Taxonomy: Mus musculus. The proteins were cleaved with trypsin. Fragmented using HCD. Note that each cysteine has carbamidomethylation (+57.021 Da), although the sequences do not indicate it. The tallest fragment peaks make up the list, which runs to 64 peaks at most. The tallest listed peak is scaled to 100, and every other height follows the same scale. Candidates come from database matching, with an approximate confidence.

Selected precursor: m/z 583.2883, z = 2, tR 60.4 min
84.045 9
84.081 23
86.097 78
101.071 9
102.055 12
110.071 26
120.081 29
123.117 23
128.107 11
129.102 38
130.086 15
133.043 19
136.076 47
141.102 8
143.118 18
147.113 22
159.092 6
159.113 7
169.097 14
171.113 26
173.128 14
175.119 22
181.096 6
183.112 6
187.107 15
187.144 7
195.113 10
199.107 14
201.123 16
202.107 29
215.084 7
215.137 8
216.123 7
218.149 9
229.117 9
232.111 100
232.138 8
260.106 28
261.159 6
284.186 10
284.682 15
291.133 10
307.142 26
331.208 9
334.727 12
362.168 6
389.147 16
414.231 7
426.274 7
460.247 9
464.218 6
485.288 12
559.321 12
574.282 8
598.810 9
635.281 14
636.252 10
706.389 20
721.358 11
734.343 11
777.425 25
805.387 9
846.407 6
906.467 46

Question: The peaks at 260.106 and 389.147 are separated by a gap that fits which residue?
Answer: Between the peaks lies a gap of 129.041, matching glutamate (E), for which the residue mass is 129.043.

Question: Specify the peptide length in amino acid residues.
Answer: 10 residues in total.

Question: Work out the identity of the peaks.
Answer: 175.119 is y1; 232.138 is y2; 331.208 is y3; 460.247 is y4; 559.321 is y5; 706.389 is y6; 777.425 is y7; 906.467 is y8; 260.106 is b2; 389.147 is b3; 133.043 is a1; 232.111 is a2; 574.282 is precursor-H2O²⁺; 84.045 is imm. E-H2O; 102.055 is imm. E; 120.081 is imm. F

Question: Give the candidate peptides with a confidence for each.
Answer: CVEAFVEVGR, 99%

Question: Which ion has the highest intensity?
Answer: The signal at m/z 232.111 is annotated a2: the first 2 residues (CV), charge 1+, minus CO.